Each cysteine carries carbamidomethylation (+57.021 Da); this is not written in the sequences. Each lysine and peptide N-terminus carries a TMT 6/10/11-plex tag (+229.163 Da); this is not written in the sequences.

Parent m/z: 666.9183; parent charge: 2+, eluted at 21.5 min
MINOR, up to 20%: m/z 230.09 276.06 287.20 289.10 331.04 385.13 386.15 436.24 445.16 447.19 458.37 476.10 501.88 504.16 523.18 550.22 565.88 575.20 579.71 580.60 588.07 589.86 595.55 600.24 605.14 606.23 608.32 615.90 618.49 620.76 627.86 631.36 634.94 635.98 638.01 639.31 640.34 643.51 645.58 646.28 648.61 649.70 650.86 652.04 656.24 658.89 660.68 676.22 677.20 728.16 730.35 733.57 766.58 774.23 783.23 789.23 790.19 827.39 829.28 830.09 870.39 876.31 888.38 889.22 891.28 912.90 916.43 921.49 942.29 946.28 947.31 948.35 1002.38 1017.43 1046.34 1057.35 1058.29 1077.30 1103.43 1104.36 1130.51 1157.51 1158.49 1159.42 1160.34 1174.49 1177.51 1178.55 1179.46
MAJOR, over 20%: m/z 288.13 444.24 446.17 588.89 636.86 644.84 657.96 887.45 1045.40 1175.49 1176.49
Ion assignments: 288.13 y(2); 887.45 y(5); 444.24 y(5) 2+; 331.04 b(1); 446.17 b(2); 916.43 b(4); 1045.40 b(5); 1158.49 b(6); 579.71 b(6) 2+; 657.96 precursor-H2O 2+; 447.19 b(2) isotope; 888.38 y(5) isotope; 1046.34 b(5) isotope; 1159.42 b(6) isotope
Proposed sequence: TDLKELR
Confidence in the match: 80%
Not ruled out: TDLKEIR (prob. 5%); anything else (prob. 15%)
I/L variants: identical fragment masses.
Neutral mass: 1331.822 Da

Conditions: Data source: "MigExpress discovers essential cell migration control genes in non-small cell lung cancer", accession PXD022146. The sample originates from Homo sapiens. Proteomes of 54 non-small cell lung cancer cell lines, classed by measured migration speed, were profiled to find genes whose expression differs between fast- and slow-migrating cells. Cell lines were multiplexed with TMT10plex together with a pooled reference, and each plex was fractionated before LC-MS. Conditions of this sample: material: cultured cells (cell lysate); medium: RPMI with 10% FBS. Cleaved with trypsin. Fragmentation was carried out by CID, with Orbitrap Fusion Lumos as the instrument. MS2 resolution: low (0.5 m/z tolerance).